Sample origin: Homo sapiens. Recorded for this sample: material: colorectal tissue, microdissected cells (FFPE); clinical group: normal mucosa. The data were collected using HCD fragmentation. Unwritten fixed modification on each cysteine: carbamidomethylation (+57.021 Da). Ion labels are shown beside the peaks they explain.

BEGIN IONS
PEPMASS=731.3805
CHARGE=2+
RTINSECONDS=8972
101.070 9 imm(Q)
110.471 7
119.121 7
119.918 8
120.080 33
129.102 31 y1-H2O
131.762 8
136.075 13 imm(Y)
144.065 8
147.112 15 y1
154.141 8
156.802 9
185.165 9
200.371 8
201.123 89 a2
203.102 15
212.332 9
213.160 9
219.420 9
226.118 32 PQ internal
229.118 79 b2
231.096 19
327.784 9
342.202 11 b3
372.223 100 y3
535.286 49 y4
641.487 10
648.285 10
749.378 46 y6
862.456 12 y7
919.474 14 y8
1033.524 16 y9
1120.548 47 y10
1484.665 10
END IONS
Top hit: DLLSNGIDVYPQK (99%)
PTMs: none; Formula: C65H104N16O22; Theoretical neutral mass: 1460.7511 Da; Precursor mass error: -3.2 ppm; Cleavages seen: 9 of 12; Organism: Homo sapiens; Neutral mass: 1460.746 Da